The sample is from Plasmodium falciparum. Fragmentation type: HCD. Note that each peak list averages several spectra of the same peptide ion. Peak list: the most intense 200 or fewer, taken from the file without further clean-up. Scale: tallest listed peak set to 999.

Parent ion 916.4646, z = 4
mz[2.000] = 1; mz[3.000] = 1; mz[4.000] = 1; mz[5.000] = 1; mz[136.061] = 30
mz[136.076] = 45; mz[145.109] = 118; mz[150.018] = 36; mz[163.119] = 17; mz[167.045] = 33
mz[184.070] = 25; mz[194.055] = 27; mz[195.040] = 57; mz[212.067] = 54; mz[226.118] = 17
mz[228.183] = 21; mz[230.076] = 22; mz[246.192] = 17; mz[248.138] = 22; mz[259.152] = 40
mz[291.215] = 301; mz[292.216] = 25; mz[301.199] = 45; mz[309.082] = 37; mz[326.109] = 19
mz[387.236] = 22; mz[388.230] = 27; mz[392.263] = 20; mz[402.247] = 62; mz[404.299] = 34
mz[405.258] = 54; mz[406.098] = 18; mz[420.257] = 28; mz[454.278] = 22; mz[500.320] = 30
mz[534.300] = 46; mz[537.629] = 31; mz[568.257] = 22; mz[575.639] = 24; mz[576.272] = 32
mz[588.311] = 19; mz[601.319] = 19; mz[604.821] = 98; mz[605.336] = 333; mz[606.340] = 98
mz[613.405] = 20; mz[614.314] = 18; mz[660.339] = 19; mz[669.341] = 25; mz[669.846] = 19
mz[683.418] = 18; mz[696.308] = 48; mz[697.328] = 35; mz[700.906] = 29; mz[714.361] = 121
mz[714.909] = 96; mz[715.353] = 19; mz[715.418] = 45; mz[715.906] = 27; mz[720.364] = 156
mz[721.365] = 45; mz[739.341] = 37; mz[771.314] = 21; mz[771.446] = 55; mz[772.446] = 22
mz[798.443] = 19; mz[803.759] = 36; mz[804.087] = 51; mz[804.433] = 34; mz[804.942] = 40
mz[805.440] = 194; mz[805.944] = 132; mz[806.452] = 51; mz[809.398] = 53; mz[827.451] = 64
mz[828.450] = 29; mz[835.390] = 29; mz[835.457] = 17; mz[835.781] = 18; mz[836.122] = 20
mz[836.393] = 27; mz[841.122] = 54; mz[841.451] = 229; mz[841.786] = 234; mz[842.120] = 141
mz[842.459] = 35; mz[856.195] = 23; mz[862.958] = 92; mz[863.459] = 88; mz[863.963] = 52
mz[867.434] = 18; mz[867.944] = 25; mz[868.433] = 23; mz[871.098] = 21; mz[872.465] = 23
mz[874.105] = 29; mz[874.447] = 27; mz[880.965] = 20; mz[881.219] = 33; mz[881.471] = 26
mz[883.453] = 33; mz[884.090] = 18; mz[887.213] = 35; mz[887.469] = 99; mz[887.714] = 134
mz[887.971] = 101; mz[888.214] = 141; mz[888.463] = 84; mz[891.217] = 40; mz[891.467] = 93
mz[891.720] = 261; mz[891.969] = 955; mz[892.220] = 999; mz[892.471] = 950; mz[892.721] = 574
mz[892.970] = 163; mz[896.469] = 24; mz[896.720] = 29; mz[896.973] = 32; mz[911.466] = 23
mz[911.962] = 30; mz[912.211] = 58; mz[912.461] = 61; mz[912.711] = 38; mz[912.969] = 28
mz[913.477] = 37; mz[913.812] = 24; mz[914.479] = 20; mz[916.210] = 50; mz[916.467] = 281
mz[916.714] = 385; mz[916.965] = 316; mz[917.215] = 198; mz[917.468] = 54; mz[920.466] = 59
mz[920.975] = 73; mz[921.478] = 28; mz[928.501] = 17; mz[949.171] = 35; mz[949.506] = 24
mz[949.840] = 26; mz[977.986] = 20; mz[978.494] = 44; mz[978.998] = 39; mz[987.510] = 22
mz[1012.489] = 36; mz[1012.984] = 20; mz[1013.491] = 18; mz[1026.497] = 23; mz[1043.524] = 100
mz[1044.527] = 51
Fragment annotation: cleaved tag at 145.109 | b1 at 259.152 | y1 at 291.215 | y1 13C at 292.216 | int DK[+144.1021] at 388.230 | y2-H2O at 402.247 | y2 at 420.257 | y3 at 534.300 | y11+++ at 575.639 | y4-NH3 at 588.311 | y8++ at 604.821 | y4 at 605.336 | y4 13C at 606.340 | y9-H2O++ at 660.339 | y9++ at 669.341 | y9++ 13C at 669.846 | b5 at 714.361 | b10++ at 714.909 | b5 13C at 715.353 | b10++ 13C at 715.418 | y5 at 720.364 | y5 13C at 721.365 | b11++ at 771.446 | y10++ at 805.440 | y10++ 13C at 805.944 | y10++ 13C2 at 806.452 | b6 at 827.451 | b6 13C at 828.450 | y6 at 835.390 | y11++ at 862.958 | y11++ 13C at 863.459 | y11++ 13C2 at 863.963 | y17+++ at 874.105 | y17+++ 13C at 874.447 | prec-H3PO4++++ at 891.969 | prec-H3PO4++++ 13C at 892.220 | prec-H3PO4++++ 13C2 at 892.471 | prec-H3PO4++++ 13C3 at 892.721 | b7-NH3 at 911.466 | prec-H2O++++ at 911.962 | prec-NH3++++ at 912.211 | b13++ at 912.461 | b13++ 13C at 912.969 | b13++ 13C2 at 913.477 | prec++++ at 916.467 | prec++++ 13C at 916.714 | prec++++ 13C2 at 916.965 | prec++++ 13C3 at 917.215 | y12++ at 920.466 | y12++ 13C at 920.975 | y12++ 13C2 at 921.478 | b7 at 928.501 | y13++ at 977.986 | b15-H3PO4++ at 978.494 | b15-H3PO4++ 13C at 978.998 | y14-H3PO4++ at 1012.489 | y14-H3PO4++ 13C at 1012.984 | y14-H3PO4++ 13C2 at 1013.491 | b8-NH3 at 1026.497 | b8 at 1043.524 | b8 13C at 1044.527
Leading candidate: [+144.1021]-NLNNNITDIK[+144.1021]LS[+79.9663]DDDK[+144.1021]ETK[+144.1021]DDANEK[+144.1021]
How sure: 99%
Other possibilities: nothing close
PTMs: an iTRAQ 4-plex tag on the N-terminus, an iTRAQ 4-plex tag on K10, phosphorylation on S12, an iTRAQ 4-plex tag on K16, an iTRAQ 4-plex tag on K19 and an iTRAQ 4-plex tag on K25
Formula: C136[13C]15H253N39[15N]5O58P
Intensity explained: 67%
Order not shown by the fragments: L2-N5, I9-K10, T18-K19